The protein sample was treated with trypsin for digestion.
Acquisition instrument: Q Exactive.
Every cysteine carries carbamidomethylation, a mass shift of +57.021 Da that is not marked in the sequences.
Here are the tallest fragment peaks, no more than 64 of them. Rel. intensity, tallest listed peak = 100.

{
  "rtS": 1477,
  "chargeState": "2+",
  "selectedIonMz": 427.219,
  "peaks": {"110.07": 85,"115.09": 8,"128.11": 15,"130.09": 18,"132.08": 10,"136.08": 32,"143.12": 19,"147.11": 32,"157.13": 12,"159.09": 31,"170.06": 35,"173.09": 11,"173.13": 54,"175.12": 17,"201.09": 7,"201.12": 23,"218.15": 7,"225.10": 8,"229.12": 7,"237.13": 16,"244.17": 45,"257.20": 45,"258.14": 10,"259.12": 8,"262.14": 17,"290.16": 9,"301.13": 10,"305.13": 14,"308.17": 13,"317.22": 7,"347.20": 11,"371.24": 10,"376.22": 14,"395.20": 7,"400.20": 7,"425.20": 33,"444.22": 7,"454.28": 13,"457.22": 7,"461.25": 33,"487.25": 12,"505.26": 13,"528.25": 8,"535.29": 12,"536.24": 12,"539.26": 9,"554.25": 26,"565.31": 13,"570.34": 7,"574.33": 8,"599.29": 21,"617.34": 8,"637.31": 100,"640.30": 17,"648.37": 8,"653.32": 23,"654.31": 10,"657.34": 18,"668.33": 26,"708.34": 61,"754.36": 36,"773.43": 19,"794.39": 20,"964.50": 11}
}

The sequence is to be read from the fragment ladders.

Taking the precursor at m/z 427.219 with its charge of 2+, we get a neutral mass of 852.423 Da.

y ladder (C-terminus first), start = water + proton (19.018):
y1 147.11: +128.09 = K
y2 262.14: +115.03 = D
y3 425.20: +163.06 = Y
y4 554.25: +129.05 = E
y6 754.36: +200.11 = a gap consistent with L/I + S, or T + V
From the final y ion to the full peptide (MH+): 99.07 = V

Sequence with mass gaps: V<200.11>EYDK.

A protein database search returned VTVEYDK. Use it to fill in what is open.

200.11 Da is TV, whose residues add up to 200.116.
Whole peptide: calculated 852.423 Da, measured 852.423.

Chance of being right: 99%
Fragment assignments:
ion	m/z
y1	147.11
y2	262.14
y3	425.20
y4	554.25
y6	754.36
b2	201.12
y1-NH3	130.09
y4-H2O	536.24
a2	173.13
immonium Y	136.08
Probably co-isolated: AVHSIGVYHVAK/3 at m/z 427.58, with y2 218.15, b3 308.17, y3 317.22, b4 395.20, y4 454.28, b6 565.31, y5 617.34, y7 773.43, b9 964.50